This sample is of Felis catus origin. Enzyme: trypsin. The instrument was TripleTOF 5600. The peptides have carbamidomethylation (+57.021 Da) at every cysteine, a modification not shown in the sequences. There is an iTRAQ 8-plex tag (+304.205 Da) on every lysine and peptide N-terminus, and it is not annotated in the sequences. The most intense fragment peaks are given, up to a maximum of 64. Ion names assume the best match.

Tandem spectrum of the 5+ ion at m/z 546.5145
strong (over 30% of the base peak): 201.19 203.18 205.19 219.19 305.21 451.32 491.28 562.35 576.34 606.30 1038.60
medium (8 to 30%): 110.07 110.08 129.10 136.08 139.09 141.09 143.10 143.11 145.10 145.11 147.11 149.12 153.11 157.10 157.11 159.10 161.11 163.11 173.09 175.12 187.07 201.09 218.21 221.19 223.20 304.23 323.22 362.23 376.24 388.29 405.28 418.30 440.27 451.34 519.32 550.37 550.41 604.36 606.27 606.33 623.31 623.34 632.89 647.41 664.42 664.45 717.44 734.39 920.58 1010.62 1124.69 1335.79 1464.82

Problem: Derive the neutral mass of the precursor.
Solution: Computed: 2727.536 Da. Method: (m/z − 1.00728) × 5.

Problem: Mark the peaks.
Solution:
  1038.60 b4
  451.32 y1
  576.34 b5^2
  491.28 b2
  305.21 cleaved tag
  606.30 b3
  376.24 b1
  1464.82 b8
  1335.79 b7
  647.41 y3-17
  664.42 y3
  632.89 b6^2

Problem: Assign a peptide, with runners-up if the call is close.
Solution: ADDKLIAEEGVDSLNVK [very strong, 99%]

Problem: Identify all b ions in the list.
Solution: b1, b2, b3, b4, b5, b6, b7 and b8.

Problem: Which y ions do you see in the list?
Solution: y1 and y3.

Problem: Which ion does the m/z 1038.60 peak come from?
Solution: The signal at m/z 1038.60 is annotated b4: the first 4 residues (ADDK), charge 1+.

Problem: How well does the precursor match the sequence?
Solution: The m/z should be 546.5157 in theory, so the error is -2.2 ppm.